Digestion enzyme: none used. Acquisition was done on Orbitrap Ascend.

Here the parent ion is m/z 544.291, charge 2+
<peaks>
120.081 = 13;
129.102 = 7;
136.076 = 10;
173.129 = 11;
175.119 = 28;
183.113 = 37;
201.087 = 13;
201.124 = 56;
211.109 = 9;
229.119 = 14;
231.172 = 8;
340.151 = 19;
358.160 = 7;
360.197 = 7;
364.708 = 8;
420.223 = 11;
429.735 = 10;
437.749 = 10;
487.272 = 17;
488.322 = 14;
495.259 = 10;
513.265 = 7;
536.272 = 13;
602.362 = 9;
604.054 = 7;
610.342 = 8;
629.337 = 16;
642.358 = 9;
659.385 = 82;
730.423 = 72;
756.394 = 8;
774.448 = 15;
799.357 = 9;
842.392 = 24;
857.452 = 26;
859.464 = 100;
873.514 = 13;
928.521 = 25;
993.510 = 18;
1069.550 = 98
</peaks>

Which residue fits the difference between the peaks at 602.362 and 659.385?
The distance between the peaks is 57.023, which fits the residue mass of glycine (G), 57.021.

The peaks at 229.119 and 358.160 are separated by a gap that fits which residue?
The step is 129.041; glutamate (E) has residue mass 129.043 and matches it.

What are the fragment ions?
859.464: y8 | 659.385: y6 | 730.423: y7 | 201.124: a2 | 175.119: y1 | 340.151: b3-H2O | 488.322: y4 | 229.119: b2 | 201.087: EA internal | 211.109: b2-H2O | 602.362: y5 | 642.358: y6-NH3 | 358.160: b3

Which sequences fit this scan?
EVEAGNTLVR
Estimated confidence: 0.99

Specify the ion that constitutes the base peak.
m/z 859.464 is assigned as y8, that is, the last 8 residues (EAGNTLVR), charge 1+.